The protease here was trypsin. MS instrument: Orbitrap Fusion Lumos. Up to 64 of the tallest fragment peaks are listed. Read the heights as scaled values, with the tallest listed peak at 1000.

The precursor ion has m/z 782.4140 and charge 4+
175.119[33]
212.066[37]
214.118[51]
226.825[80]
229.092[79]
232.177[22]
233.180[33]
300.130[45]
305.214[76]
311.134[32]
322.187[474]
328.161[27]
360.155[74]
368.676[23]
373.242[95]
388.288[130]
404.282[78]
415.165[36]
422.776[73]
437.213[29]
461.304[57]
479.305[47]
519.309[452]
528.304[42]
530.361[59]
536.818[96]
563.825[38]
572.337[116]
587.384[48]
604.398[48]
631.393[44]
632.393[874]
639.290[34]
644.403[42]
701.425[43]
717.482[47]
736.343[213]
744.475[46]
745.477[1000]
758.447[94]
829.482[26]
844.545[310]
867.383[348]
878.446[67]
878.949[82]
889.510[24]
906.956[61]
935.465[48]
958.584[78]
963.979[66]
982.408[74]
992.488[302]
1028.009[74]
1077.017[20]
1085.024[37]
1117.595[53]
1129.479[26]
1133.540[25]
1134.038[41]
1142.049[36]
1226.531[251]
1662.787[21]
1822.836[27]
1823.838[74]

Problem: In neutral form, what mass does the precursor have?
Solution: Mass (neutral) 3125.627 Da, computed as (m/z − 1.00728) × 4.

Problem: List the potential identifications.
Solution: [+304.2071]-VDILVNNAGGGGPK[+304.2071]PFDMPMADFR
Confidence in the match: very strong, 99%

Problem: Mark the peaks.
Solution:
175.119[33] y1
212.066[37] ?
214.118[51] VN internal
226.825[80] ?
229.092[79] NN internal
232.177[22] ?
233.180[33] ?
300.130[45] NNA internal
305.214[76] cleaved tag
311.134[32] ?
322.187[474] y2
328.161[27] VNN internal
360.155[74] PFD internal
368.676[23] y6++
373.242[95] ?
388.288[130] ?
404.282[78] b1
415.165[36] PMAD internal
422.776[73] ?
437.213[29] y3
461.304[57] ?
479.305[47] ?
519.309[452] b2
528.304[42] ?
530.361[59] PK[+304.2071] internal
536.818[96] ?
563.825[38] ?
572.337[116] ?
587.384[48] GPK[+304.2071] internal
604.398[48] a3
631.393[44] ?
632.393[874] b3
639.290[34] y5
644.403[42] GGPK[+304.2071] internal
701.425[43] ?
717.482[47] a4
736.343[213] y6
744.475[46] ?
745.477[1000] b4
758.447[94] ?
829.482[26] ?
844.545[310] b5
867.383[348] y7
878.446[67] y12++
878.949[82] y12++ isotope
889.510[24] PK[+304.2071]PFD internal
906.956[61] y13++
935.465[48] y14++
958.584[78] b6
963.979[66] y15++
982.408[74] y8
992.488[302] y16++
1028.009[74] y17++
1077.017[20] ?
1085.024[37] y18++
1117.595[53] ?
1129.479[26] y9
1133.540[25] y19-NH3++
1134.038[41] y19-NH3++ isotope
1142.049[36] y19++
1226.531[251] y10
1662.787[21] ?
1822.836[27] ?
1823.838[74] ?

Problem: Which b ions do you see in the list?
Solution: b1, b2, b3, b4, b5 and b6.

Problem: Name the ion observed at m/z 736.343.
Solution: The identity of the m/z 736.343 peak is y6: the last 6 residues (PMADFR), charge 1+.

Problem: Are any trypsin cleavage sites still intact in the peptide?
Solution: None present.